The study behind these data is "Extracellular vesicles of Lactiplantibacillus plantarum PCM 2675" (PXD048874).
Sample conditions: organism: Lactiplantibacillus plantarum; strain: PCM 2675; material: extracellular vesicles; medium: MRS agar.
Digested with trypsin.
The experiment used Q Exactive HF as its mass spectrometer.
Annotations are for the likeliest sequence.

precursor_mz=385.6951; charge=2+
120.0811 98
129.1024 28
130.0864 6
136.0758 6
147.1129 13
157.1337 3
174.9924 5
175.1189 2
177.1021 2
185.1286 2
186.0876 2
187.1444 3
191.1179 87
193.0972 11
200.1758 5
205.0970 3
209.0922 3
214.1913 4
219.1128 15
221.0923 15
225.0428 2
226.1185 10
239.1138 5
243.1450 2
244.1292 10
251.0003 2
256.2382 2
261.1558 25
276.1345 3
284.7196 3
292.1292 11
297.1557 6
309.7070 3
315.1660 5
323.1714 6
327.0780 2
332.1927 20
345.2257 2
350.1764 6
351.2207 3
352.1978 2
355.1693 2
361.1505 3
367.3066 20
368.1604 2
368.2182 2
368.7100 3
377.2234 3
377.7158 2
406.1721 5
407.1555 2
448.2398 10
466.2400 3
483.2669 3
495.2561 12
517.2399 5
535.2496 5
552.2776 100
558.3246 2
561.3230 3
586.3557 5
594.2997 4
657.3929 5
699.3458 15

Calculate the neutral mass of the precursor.
769.376 Da; that is (m/z − 1.00728) times 2.

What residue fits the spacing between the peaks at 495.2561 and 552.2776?
Observed 57.0215, residue mass 57.0215, matched to glycine (G).

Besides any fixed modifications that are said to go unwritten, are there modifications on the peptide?
No modifications to list.

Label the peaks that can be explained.
y1 +K = 147.1129, y2 +N = 261.1558, y3 +A = 332.1927, y4 +Y = 495.2561, y5 +G = 552.2776, y6 +F = 699.3458, y6(2+) = 350.1764, b2 +AF = 219.1128, b3 +G = 276.1345, y1-H2O = 129.1024, y1-NH3 = 130.0864, y2-H2O = 243.1450, y2-NH3 = 244.1292, y3-NH3 = 315.1660, y5-NH3 = 535.2496, a2 = 191.1179, internal-FG-CO = 177.1021, internal-AN = 186.0876, internal-GY-CO = 193.0972, internal-FG = 205.0970, internal-GY = 221.0923, internal-GYA = 292.1292, internal-FGY = 368.1604, internal-GYAN = 406.1721, immonium F = 120.0811, immonium Y = 136.0758

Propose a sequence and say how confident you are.
AFGYANK
Certainty: 99%

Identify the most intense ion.
m/z 552.2776 = y5; the last 5 residues (GYANK), charge 1+.